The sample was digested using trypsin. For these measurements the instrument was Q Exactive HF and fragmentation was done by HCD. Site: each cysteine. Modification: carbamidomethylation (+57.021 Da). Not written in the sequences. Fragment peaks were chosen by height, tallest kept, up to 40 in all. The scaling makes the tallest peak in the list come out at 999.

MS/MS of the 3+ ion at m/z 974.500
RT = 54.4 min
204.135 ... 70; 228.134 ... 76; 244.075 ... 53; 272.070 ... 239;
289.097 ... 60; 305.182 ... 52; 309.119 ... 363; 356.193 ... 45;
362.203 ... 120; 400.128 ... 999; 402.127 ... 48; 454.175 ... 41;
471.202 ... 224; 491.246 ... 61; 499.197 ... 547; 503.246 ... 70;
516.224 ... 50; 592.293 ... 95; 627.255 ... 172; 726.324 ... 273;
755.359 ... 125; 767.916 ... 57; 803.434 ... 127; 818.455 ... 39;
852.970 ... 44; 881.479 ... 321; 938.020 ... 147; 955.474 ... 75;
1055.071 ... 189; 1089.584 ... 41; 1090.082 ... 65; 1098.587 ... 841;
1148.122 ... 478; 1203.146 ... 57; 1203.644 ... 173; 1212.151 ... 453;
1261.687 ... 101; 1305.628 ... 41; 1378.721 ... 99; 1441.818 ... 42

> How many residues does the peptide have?
Peptide length = 27 residues.

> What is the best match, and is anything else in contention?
{"(-17.03)-QCQVQVSYAIGVARPINVTVYTEGTGK": "firm"}

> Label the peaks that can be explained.
400.13 [b3], 1098.59 [y21++], 499.20 [b4], 1148.12 [y22++], 1212.15 [y23++], 881.48 [y17++], 726.32 [b6], 272.07 [b2], 471.20 [a4], 1055.07 [y20++], 1203.64 [y23-NH3++], 627.26 [b5], 938.02 [y18++], 803.43 [y15++], 755.36 [y7], 362.20 [y4], 1261.69 [y24++], 1378.72 [y13], 592.29 [y6], 228.13 [int QV], 955.47 [y9], 204.14 [y2], 1090.08 [y21-NH3++], 491.25 [y5], 289.10 [int CQ], 767.92 [y14++], 1203.15 [y23-H2O++], 244.08 [a2], 305.18 [y3], 516.22 [int CQVQ], 356.19 [int QVQ], 852.97 [y16++], 1089.58 [y21-H2O++]

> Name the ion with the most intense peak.
Ion: b3. m/z: 400.128. Corresponds to the first 3 residues (QCQ), charge 1+.

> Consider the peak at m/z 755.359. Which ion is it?
The peak at m/z 755.359 is assigned to y7, which represents the last 7 residues (YTEGTGK), charge 1+.

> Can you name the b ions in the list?
b2, b3, b4, b5 and b6.